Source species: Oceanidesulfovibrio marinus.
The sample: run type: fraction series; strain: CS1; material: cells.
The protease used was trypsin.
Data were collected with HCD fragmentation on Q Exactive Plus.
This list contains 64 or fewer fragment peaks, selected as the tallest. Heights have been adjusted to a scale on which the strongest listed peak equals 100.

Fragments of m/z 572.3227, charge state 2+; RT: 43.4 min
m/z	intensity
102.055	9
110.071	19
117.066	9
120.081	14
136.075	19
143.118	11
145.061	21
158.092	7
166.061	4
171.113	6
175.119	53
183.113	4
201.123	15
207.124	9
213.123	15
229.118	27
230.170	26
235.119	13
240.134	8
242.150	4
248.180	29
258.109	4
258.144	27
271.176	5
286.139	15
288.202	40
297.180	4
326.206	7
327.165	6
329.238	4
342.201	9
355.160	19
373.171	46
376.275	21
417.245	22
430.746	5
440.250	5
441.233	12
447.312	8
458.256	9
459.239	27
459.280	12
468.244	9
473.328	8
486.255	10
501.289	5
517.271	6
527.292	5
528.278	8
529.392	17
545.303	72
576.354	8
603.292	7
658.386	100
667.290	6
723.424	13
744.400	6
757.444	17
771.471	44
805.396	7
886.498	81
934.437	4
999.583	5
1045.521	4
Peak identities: imm. E (102.055), a2 (117.066), int(GL-CO) (143.118), b2 (145.061), y1-NH3 (158.092), int(GL) (171.113), y1 (175.119), int(LD-CO) (201.123), int(LD) (229.118), b3-H2O (240.134), int(LQ) (242.150), int(QE) (258.109), b3 (258.144), y2-NH3 (271.176), int(GLD) (286.139), y2 (288.202), int(LDL) (342.201), b4-H2O (355.160), b4 (373.171), y3 (417.245), b5-H2O (468.244), b5 (486.255), y4-H2O (527.292), y4-NH3 (528.278), y4 (545.303), y5 (658.386), y6 (771.471), y7 (886.498), y8 (999.583)
Match: SGLDLLQEIR (confident)
Molecular formula: C49H86N14O17 | Calculated monoisotopic mass: 1142.6295 Da | Mass error: +1.1 ppm | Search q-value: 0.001 | Source protein: Response regulator (DQK91_20155, A0A6P1ZEZ2) | Order not shown by the fragments: S1-G2